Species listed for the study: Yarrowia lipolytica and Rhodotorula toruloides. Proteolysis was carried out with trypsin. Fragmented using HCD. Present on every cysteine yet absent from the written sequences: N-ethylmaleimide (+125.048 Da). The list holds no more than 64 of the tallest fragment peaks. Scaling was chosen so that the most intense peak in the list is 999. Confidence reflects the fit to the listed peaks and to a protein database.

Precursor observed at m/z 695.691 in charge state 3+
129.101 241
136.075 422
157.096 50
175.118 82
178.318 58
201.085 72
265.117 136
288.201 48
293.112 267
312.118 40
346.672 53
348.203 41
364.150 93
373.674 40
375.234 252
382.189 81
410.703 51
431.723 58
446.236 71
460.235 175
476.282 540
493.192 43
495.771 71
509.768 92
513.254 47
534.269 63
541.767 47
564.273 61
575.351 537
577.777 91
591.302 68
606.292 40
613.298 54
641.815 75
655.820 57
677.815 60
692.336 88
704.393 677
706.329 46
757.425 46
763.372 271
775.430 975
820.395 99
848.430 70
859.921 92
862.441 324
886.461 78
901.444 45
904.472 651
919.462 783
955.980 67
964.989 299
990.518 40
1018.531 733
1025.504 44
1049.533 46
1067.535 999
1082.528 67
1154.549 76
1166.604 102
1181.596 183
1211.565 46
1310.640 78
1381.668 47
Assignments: y1 +R (175.118), y2 +L (288.201), y3 +S (375.234), y4 +T (476.282), y5 +V (575.351), y6 +E (704.393), y7 +A (775.430), y8 +E (904.472), y9 +Y (1067.535), y9 2+ (534.269), y10 +V (1166.604), y15 2+ (859.921), y17 2+ +PI (964.989), b2 +GV (157.096), b8 (848.430), b9 +A (919.462), b9 2+ (460.235), b10 +V (1018.531), b10 2+ (509.768), b11 +Y (1181.596), b11 2+ (591.302), b12 +E (1310.640), b12 2+ (655.820), b13 +A (1381.668), b18 2+ (955.980), y7-H2O (757.425), y8-H2O (886.461), y9-H2O (1049.533), b9-H2O (901.444), a2 (129.101), EA internal (201.085), YE-CO internal (265.117), YE internal (293.112), PIH internal (348.203), YEA internal (364.150), YEAE internal (493.192), PIHTD internal (564.273), PIHTDQ internal (692.336), imm. Y (136.075)
Best candidate: GVPIHTDQAVYEAEVTSLR (confidence 99%)
Share of listed intensity explained: 83%
Cleavages seen: 13 of 18
From protein: Hamartin protein-domain containing protein (FGENESH: predicted gene_4.188, A0A0K3CH82)
Measured neutral mass: 2084.051 Da
Order not fixed by the main ion series: G1-V2, P3-I4, H5-Q8